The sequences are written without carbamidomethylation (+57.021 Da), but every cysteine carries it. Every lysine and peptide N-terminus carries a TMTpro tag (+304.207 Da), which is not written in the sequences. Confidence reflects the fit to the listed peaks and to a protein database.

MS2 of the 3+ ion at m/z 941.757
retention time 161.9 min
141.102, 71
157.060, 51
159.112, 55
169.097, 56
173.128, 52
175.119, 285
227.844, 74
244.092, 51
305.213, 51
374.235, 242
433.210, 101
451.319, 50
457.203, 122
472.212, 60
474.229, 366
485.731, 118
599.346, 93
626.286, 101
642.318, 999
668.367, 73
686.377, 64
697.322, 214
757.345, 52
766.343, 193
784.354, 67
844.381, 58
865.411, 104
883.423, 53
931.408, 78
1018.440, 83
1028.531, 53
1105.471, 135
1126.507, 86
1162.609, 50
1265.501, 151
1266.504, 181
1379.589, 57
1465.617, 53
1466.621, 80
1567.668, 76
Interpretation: S(+79.97)PGASVSSSLTSLCSSSSDPAPSDR - 0.99
Modified residues: phosphorylation on S1 | Molecular formula: C104[13C]7H185N30[15N]2O49PS | Explained intensity: 78% | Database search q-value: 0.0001 | Protein: NHS-like protein 3 (NHSL3, Q9P206) | Residues: 562-586 | Protein's organism: Homo sapiens | Stretches of unproven order: P2-G3, S7-T11, S12-L13, P20-A21, P22-D24
Peak assignments:
- 642.32: y6
- 474.23: y4
- 175.12: y1
- 697.32: b4
- 766.34: b5-H2O
- 1266.50: y12 M+1
- 1265.50: y12
- 1105.47: y11
- 457.20: y4-NH3
- 865.41: b6-H2O
- 626.29: b3
- 599.35: b4-H3PO4
- 1126.51: b9-H2O
- 1018.44: y10
- 1466.62: y14 M+1
- 931.41: y9
- 141.10: int PA-CO
- 784.35: b5
- 686.38: b5-H3PO4
- 472.21: b1
- 844.38: y8
- 169.10: int PA
- 883.42: b6
- 1465.62: y14
- 757.35: y7
- 305.21: whole tag

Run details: Organism(s): Homo sapiens. Recorded for this sample: method: TMTpro 18-plex, Orbitrap HCD MS2. Peptides were generated by digestion with trypsin. Fragmentation was done with HCD.